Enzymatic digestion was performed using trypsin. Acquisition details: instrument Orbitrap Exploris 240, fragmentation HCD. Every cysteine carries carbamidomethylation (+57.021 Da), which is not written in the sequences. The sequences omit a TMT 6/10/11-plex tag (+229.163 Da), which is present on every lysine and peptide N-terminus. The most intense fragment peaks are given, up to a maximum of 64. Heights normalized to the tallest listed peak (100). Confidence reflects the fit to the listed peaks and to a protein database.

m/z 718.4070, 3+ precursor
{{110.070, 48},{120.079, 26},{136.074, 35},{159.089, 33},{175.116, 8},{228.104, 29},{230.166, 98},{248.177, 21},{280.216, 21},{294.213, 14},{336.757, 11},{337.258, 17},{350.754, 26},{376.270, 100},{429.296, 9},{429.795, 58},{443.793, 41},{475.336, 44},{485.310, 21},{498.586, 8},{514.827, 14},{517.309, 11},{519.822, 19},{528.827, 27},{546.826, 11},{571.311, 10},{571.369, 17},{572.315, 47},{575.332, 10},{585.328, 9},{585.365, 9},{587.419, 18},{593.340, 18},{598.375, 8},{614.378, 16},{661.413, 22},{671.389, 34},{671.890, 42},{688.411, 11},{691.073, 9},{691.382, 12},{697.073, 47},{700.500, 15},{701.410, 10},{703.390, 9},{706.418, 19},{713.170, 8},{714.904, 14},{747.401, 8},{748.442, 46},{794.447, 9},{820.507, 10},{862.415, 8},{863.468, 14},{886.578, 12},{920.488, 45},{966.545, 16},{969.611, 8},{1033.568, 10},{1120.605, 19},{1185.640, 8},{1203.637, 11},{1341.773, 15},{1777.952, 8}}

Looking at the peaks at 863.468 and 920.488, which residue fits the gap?
With a residue mass of 57.021, glycine (G) matches the gap of 57.020.

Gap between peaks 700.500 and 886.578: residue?
The two peaks differ by 186.078; this matches tryptophan (W), residue mass 186.079.

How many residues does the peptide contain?
The peptide is 12 residues long.

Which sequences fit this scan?
KLWM[+15.9949]SLGDSWVK (secure, 99%)

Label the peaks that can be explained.
376.270 (y1 +K), 475.336 (y2 +V), 661.413 (y3 +W), 748.442 (y4 +S), 863.468 (y5 +D), 920.488 (y6 +G), 1033.568 (y7 +L), 1120.605 (y8 +S), 587.419 (b1 +K), 294.213 (b1²⁺), 700.500 (b2 +L), 350.754 (b2²⁺), 886.578 (b3 +W), 443.793 (b3²⁺), 517.309 (b4²⁺ +M[+15.9949]), 703.390 (b8²⁺), 1777.952 (b11 +SWV), 1203.637 (y9-CH4SO), 969.611 (b4-CH4SO), 1341.773 (b8-CH4SO), 697.073 (precursor-CH4SO³⁺), 159.089 (imm W), 230.166 (tag ion)

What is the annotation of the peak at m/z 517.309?
m/z: 517.309 | Ion: b4²⁺ | Description: the first 4 residues (KLWM), charge 2+